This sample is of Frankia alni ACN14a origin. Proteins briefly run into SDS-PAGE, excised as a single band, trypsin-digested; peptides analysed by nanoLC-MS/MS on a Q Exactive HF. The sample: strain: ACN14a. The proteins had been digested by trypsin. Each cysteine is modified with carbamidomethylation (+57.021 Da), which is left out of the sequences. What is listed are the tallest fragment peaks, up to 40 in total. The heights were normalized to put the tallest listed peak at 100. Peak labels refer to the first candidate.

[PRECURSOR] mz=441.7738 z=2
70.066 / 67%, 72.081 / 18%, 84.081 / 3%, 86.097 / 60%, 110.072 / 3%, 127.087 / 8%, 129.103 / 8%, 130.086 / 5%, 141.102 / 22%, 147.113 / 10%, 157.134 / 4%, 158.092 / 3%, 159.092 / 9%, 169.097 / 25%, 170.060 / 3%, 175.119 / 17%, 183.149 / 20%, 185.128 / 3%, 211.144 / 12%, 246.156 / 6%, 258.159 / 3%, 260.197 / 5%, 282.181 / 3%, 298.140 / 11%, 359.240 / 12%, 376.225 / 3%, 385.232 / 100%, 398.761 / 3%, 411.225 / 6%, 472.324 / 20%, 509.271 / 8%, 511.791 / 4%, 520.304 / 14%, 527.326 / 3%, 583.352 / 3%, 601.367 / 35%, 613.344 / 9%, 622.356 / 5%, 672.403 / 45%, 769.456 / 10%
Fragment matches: 70.066 is imm. P, 86.097 is imm. L/I, 141.102 is int(PA-28), 157.134 is int(LA-28), 158.092 is y1-17, 169.097 is int(PA), 175.119 is y1, 183.149 is a2, 185.128 is int(LA), 211.144 is b2, 246.156 is y2, 282.181 is b3, 298.140 is int(PAE), 359.240 is y3, 376.225 is y7-18^2, 385.232 is y7^2, 411.225 is b4, 472.324 is y4, 583.352 is y5-18, 601.367 is y5, 672.403 is y6, 769.456 is y7
Top hit: LPAELLAR
How sure: secure, 99%
Molecular formula: C40H71N11O11 | Calculated mass: 881.5335 Da | Mass error: -0.5 ppm | Matched intensity: 80% | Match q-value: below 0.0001 | From protein: Carboxylase (FRAAL0299, Q0RTX1) | Residues: 268-275 | Organism: Frankia alni | Measured neutral mass: 881.533 Da